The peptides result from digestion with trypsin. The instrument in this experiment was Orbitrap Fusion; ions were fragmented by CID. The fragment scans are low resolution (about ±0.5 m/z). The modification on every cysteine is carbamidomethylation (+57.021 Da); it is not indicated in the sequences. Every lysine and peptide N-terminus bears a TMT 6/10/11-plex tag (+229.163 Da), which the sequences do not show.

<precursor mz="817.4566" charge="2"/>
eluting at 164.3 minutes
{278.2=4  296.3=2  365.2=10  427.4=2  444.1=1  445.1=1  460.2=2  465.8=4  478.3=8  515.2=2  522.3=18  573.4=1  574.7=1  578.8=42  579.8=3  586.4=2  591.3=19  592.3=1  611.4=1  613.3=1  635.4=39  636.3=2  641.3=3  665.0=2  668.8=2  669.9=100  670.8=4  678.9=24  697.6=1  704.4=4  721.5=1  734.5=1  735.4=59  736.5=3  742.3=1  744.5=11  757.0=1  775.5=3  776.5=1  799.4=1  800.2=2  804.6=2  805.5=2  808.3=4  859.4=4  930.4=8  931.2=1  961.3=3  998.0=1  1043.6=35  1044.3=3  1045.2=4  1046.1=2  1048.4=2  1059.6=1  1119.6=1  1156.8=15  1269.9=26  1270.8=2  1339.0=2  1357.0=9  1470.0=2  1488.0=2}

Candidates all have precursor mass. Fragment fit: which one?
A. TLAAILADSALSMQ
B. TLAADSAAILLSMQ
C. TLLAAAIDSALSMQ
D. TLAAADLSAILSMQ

The peptide is TLAADSAAILLSMQ (B). Counting the matched b and y ions gives 13 for A, 18 for B, 9 for C and 14 for D.

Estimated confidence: near certain
Interpreted peaks: b9 (1043.6), b11 (1269.9), y5 (591.3), b10 (1156.8), y3 (365.2), b12 (1357.0), b8 (930.4), y4 (478.3), y6 (704.4), p-H2O 2+ (808.3), y2 (278.2), b7 (859.4), y7 (775.5), b13-H2O (1470.0), b4 (586.4), b11 M+1 (1270.8), y7 M+1 (776.5), y5 M+1 (592.3)